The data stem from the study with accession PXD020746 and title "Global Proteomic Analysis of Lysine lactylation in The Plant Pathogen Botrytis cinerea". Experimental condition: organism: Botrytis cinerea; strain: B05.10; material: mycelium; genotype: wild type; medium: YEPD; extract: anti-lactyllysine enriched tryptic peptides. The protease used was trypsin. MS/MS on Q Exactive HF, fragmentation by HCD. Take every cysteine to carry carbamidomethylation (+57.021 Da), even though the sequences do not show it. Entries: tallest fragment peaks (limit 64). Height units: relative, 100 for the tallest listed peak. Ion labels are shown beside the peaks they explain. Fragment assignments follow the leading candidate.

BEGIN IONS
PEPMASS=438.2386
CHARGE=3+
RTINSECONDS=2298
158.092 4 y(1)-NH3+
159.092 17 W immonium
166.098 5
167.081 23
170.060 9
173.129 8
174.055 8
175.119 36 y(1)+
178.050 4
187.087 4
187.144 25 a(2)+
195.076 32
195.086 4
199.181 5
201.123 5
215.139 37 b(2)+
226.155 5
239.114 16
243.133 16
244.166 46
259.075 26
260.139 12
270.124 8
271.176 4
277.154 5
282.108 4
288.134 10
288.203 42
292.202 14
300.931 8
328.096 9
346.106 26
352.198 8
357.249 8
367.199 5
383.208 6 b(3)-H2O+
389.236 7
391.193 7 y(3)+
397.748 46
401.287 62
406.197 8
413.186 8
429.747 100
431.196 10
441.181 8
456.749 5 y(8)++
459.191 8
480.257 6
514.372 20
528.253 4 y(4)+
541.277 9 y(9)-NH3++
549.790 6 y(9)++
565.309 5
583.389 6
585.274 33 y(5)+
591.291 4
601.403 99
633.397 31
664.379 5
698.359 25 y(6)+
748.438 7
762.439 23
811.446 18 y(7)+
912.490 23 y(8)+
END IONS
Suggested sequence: ITWTLLGHSER - very high
Mods: none | Formula: C59H93N17O17 | Theoretical neutral mass: 1311.6935 Da | Mass error: +0.3 ppm | Share of listed intensity explained: 23% | Cleavages seen: 8 of 10 | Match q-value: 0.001 | Order not shown by the fragments: I1-T2, S9-E10